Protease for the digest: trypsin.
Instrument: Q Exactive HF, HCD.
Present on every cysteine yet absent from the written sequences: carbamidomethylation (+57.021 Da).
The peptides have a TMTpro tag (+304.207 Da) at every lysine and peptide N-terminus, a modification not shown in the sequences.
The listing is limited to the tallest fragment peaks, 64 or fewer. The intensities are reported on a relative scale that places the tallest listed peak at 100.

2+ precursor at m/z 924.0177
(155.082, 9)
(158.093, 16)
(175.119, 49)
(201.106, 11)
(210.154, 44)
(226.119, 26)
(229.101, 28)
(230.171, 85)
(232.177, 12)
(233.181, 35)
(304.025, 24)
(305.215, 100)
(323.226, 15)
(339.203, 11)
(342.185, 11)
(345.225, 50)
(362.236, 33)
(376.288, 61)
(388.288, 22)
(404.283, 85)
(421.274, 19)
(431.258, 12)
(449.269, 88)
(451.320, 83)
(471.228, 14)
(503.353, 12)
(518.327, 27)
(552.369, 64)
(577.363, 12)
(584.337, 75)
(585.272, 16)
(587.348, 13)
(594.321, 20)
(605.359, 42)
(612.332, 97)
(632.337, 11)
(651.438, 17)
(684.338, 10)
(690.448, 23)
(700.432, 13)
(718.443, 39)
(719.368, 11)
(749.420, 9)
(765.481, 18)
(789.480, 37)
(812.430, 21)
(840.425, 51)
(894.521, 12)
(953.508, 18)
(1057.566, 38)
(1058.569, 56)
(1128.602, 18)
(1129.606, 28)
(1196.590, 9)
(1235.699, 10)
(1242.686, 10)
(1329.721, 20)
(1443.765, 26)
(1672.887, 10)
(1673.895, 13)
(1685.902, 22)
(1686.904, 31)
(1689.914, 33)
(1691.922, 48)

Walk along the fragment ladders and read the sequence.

The 2+ precursor ion, m/z 924.0177, has neutral mass 1846.021 Da.

y ladder from the C-terminus, baseline water + proton = 19.018:
y1 451.320: +432.302 = K(+304.21)
y2 552.369: +101.049 = T
y3 651.438: +99.069 = V
y4 765.481: +114.043 = N
y5 894.521: +129.040 = E
y ion 1235.699: +341.178 = a stretch of undetermined residues
Mass difference, last y ion to MH+: 611.33 = a stretch of undetermined residues

From the N-terminus, the b series, with one proton (1.007) as its origin:
b1 362.236: +361.229 = G with the terminal +304.21
b2 449.269: +87.033 = S
b3 612.332: +163.063 = Y
b5 840.425: +228.093 = a mass that would fit D + L/I, or E + V, or M + P, or N + N
b6 953.508: +113.083 = L/I
b8 1196.590: +243.082 = a mass that would fit D + Q, or E + N, or G + W
From the last b ion to the whole peptide (MH+ - H2O): 632.43 = a stretch of undetermined residues

These steps get as far as GSY(228.093 Da)LENVTK, leaving the gaps open. L = Leu or Ile.

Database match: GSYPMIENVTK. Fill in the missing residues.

PM accounts for the 228.093 gap (calc. 228.093).
Calculated mass 1846.016 Da; observed 1846.021 Da.

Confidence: confident
Peaks accounted for: 451.320 -> y1, 552.369 -> y2, 651.438 -> y3, 765.481 -> y4, 894.521 -> y5, 1235.699 -> y8, 362.236 -> b1, 449.269 -> b2, 612.332 -> b3, 840.425 -> b5, 953.508 -> b6, 1196.590 -> b8, 431.258 -> b2-H2O, 594.321 -> b3-H2O, 421.274 -> a2, 584.337 -> a3, 812.430 -> a5, 342.185 -> internal PMI, 471.228 -> internal PMIE, 585.272 -> internal PMIEN, 684.338 -> internal PMIENV, 305.215 -> intact tag